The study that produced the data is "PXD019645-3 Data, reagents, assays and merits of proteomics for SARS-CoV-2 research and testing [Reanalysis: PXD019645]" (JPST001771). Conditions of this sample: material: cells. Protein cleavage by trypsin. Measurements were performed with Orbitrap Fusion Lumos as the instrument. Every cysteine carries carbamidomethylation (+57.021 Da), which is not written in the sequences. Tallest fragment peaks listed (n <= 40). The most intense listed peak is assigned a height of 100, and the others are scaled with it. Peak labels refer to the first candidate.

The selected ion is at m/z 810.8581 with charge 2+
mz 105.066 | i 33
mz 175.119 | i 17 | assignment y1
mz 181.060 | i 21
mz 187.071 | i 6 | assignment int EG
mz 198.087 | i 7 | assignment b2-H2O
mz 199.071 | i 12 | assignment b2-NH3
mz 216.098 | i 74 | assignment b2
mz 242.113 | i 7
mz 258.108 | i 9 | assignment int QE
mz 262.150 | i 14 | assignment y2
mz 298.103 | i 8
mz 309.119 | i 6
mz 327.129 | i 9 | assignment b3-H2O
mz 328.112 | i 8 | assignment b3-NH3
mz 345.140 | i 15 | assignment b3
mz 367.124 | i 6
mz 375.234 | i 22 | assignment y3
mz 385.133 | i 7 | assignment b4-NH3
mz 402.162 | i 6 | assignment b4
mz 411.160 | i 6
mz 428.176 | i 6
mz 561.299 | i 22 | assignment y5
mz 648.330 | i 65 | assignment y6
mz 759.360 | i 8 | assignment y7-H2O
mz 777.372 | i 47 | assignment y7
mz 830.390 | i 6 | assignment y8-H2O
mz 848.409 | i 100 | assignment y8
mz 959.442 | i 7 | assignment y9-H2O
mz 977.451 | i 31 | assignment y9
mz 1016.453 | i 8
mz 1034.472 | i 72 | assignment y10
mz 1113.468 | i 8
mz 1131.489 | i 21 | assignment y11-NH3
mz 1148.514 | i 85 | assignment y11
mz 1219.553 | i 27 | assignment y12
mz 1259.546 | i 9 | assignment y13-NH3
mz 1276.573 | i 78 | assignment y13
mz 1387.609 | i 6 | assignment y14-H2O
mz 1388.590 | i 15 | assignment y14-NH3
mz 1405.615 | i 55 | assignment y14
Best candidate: SQEGANGEAESGELSR
Assignment confidence: high, 99%
Mods: none | Formula: C62H101N21O30 | Intensity explained: 89% | Bonds covered: 13 of 15 | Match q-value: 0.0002